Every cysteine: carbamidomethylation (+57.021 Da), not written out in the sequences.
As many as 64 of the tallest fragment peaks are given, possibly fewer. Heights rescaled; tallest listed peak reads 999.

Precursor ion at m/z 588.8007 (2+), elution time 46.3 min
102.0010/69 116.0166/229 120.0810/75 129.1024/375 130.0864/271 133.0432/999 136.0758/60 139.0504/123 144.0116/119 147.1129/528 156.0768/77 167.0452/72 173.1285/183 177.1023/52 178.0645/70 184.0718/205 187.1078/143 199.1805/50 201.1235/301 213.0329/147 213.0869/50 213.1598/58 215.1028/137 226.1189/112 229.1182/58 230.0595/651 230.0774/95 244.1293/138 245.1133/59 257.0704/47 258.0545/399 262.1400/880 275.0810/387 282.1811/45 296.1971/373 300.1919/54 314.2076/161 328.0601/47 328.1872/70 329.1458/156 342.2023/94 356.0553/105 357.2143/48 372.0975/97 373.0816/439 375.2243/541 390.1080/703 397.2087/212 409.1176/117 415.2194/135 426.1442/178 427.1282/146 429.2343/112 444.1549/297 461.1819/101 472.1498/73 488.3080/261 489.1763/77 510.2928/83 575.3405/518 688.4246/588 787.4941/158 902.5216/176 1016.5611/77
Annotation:
ion	m/z
y(1)+ +K	147.1129
y(2)+ +D	262.1400
y(3)+ +L	375.2243
y(4)+ +L	488.3080
y(5)+ +S	575.3405
y(6)+ +L	688.4246
y(7)+ +V	787.4941
y(8)+ +D	902.5216
y(9)+ +N	1016.5611
b(2)+ +CN	275.0810
b(3)+ +D	390.1080
b(4)+ +V	489.1763
y(1)-H2O+	129.1024
y(1)-NH3+	130.0864
y(2)-H2O+	244.1293
y(2)-NH3+	245.1133
y(3)-H2O+	357.2143
b(2)-H2O+	257.0704
b(2)-NH3+	258.0545
b(3)-H2O+	372.0975
b(3)-NH3+	373.0816
b(4)-NH3+	472.1498
a(1)+	133.0432
a(4)+	461.1819
LS-CO internal	173.1285
DV-CO internal	187.1078
LS internal	201.1235
VL internal	213.1598
DV internal	215.1028
LD internal	229.1182
ND internal	230.0774
VLS-H2O internal	282.1811
LSL-H2O internal	296.1971
VLS internal	300.1919
LSL internal	314.2076
DVL internal	328.1872
NDV internal	329.1458
LLD internal	342.2023
DVLS internal	415.2194
SLLD internal	429.2343
Best match: CNDVLSLLDK [99%]
Formula: C49H85N13O18S
Precursor mass error: +1.0 ppm
From protein: 14-3-3 protein eta (YWHAH, Q04917)
Measured neutral mass: 1175.587 Da
Order not fixed by the main ion series: none

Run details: Taxonomy: Homo sapiens. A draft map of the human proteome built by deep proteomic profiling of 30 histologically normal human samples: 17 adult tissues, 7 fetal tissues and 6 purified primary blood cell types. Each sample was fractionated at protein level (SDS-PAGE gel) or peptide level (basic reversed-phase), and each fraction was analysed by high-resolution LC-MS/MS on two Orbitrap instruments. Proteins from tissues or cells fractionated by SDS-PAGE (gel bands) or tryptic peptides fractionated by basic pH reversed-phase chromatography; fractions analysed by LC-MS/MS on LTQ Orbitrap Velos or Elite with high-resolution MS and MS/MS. Acquired with HCD fragmentation.